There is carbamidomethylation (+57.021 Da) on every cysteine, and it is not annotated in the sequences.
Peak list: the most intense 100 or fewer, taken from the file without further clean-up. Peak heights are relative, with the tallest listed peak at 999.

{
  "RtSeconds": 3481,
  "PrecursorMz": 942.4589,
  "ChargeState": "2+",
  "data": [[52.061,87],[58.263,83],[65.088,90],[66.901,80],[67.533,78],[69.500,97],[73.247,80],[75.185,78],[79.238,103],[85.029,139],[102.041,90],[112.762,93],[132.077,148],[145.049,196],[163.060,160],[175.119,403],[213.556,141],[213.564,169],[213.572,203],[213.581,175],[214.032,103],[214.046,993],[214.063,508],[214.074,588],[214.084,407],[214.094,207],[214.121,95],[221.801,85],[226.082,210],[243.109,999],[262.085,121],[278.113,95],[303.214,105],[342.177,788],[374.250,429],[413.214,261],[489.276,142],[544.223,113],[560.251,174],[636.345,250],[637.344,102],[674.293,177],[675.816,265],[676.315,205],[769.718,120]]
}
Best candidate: NQVAM[+15.9949]NPYNTVFDAKR, near certain
Formula: C81H126N24O26S
Monoisotopic mass: 1882.8996 Da
Precursor mass error: +1.9 ppm
Matched intensity: 39%
Bond coverage: 10 of 15
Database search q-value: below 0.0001
Neutral mass: 1882.903 Da
Residues the ladder does not order: N1-Q2, P7-V11
Assigned peaks:
m/z 175.119: y1
m/z 226.082: b2-NH3
m/z 243.109: b2
m/z 303.214: y2
m/z 342.177: b3
m/z 374.250: y3
m/z 413.214: b4
m/z 489.276: y4
m/z 560.251: b5
m/z 636.345: y5
m/z 637.344: y5 13C
m/z 674.293: b6

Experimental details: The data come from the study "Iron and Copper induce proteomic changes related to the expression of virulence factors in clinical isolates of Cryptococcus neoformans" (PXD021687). The sample under study is from Cryptococcus neoformans VNI. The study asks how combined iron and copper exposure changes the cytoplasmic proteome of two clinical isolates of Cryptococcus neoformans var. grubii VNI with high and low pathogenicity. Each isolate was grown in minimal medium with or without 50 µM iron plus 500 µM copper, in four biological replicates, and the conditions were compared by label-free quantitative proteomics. Recorded for this sample: strain: clinical isolate 2807 (VNI); material: cytoplasmic protein extract of yeast cells; medium: minimal medium. Proteolysis was carried out with trypsin. MS/MS acquired on Q Exactive HF.